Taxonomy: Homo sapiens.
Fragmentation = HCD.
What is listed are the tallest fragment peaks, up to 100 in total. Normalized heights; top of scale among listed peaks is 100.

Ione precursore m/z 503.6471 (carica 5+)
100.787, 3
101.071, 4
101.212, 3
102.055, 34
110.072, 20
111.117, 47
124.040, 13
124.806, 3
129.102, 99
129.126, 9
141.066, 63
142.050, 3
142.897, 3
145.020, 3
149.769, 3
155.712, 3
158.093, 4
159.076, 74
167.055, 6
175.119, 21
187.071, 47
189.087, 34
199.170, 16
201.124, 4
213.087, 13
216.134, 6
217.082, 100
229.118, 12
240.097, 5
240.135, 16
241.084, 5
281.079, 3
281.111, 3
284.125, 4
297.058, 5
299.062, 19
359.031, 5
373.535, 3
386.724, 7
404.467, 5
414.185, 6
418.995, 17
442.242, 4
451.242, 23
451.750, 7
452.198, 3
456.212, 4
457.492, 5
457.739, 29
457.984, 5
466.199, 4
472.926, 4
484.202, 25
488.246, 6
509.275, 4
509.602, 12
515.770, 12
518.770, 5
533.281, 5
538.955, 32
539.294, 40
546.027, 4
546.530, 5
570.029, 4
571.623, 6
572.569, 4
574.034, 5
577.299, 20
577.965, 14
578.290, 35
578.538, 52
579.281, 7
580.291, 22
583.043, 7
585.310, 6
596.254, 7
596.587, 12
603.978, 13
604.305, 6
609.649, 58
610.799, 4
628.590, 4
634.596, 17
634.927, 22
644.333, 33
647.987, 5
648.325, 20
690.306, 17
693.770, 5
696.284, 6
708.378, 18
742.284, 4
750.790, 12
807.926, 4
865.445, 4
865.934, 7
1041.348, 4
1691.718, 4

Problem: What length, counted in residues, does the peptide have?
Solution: A total of 21 residues.

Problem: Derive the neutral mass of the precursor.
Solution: Multiplying (m/z − 1.00728) by 5 gives a neutral mass of 2513.199 Da.

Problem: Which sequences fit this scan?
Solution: GEEEKDPDAQKKEEERQEALR [almost certain, 99%]

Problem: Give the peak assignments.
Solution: immonium Q = 101.071 | immonium E = 102.055 | y1-NH3 = 158.093 | a2 = 159.076 | y1 = 175.119 | b2 = 187.071 | PDA internal = 284.125 | y6++ = 386.724 | y7-H2O++ = 442.242 | y7++ = 451.242 | y8++ = 515.770 | y13+++ = 538.955 | y13+++ M+1 = 539.294 | y14+++ = 577.299 | y9++ = 580.291 | y15+++ = 609.649 | y10++ = 644.333 | y16+++ = 647.987 | y11++ = 708.378 | y13++ = 807.926 | y14++ = 865.445

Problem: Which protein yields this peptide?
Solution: Complexin-2 (CPLX2, Q6PUV4), residues 22 to 42.

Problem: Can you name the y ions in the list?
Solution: y1, y6, y7, y8, y9, y10, y11, y13, y14, y15 and y16.